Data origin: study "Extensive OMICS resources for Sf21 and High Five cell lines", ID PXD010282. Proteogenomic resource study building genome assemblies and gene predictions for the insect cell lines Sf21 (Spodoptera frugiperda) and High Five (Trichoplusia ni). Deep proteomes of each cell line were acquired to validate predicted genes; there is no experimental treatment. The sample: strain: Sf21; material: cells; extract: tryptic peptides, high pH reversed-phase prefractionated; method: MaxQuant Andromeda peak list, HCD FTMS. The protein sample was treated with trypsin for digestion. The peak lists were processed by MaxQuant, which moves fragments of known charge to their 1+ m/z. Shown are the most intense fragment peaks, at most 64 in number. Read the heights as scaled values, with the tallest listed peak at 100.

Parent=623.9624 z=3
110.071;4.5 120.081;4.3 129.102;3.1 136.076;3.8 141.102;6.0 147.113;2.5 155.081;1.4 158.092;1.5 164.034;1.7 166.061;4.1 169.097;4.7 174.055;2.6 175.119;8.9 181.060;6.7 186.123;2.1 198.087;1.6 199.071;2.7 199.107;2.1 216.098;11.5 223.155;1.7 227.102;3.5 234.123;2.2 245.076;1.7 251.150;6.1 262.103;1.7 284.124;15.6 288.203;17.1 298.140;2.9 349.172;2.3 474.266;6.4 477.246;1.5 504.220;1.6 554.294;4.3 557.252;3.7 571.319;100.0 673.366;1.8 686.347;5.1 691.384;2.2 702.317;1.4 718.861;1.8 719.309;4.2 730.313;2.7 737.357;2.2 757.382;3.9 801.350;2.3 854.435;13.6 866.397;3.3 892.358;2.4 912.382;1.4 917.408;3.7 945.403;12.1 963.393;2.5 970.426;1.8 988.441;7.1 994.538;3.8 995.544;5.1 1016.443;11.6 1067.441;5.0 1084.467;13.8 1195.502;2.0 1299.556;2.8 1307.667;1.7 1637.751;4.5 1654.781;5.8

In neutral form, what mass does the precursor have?
1868.865 Da. Working: subtract the proton mass 1.00728 from the m/z, then multiply by 3.

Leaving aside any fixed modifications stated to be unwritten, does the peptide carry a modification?
Yes. Modification list: dioxidation on W3.

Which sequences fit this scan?
SQW(diox)ERPEAPADPGEIR
Probability: 90%

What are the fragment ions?
int AP-CO	141.102
int PG	155.081
y1-NH3+	158.092
int AP	169.097
y1+	175.119
b2-H2O+	198.087
b2-NH3+	199.071
int PE-CO	199.107
b2+	216.098
int PE	227.102
int PAD	284.124
y2+	288.203
int PEA	298.140
y4+	474.266
int W(diox)ER	504.220
y5-NH3+	554.294
b9++	557.252
y5+	571.319
y6+	686.347
y13++	718.861
b5+	719.309
y7+	757.382
y8+	854.435
a7+	917.408
b7+	945.403
a8+	988.441
b8+	1016.443
b11+	1299.556
y12+	1307.667
y14-NH3+	1637.751
y14+	1654.781

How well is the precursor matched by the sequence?
Theoretical m/z 623.9624; mass error 0.0 ppm.

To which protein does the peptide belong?
Peptidyl-prolyl cis-trans isomerase (LOC118278058, A0A2H1V2T2, Spodoptera frugiperda), residues 35 to 50 (other genes whose proteins hold it: 1).

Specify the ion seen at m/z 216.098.
m/z 216.098 represents b2+, namely the first 2 residues (SQ), charge 1+.